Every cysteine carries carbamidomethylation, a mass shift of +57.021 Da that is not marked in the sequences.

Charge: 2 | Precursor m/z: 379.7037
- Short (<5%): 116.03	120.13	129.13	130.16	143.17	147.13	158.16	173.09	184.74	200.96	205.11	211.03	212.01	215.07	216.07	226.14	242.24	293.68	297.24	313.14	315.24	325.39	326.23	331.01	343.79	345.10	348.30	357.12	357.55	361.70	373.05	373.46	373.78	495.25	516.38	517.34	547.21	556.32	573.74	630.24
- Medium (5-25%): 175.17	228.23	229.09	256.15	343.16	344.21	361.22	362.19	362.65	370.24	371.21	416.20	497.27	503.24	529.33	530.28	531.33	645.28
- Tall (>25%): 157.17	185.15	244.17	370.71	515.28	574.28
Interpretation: ALASGDPK
P(correct): 99%
Theoretical neutral mass: 757.3970 Da | Matched intensity: 66% | Cleavages seen: 5 of 7 | Observed mass: 757.393 Da
Ions assigned: {"244.17": "y2", "416.20": "y4", "503.24": "y5", "574.28": "y6", "344.21": "y7++", "185.15": "b2", "256.15": "b3", "343.16": "b4", "515.28": "b6", "129.13": "y1-H2O", "226.14": "y2-H2O", "497.27": "b6-H2O", "157.17": "a2", "228.23": "a3", "315.24": "a4", "370.71": "precursor-H2O++", "516.38": "b6 13C"}

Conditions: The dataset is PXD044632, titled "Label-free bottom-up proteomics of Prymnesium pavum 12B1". The biological source of the sample is Prymnesium parvum. The sample: strain: 12B1; material: lyophilized cell pellet; extract: tryptic peptides (urea/SDS lysate). The enzyme used for digestion was trypsin. Instrument: Orbitrap Fusion (fragmentation by CID). Fragment tolerance: 0.5 m/z.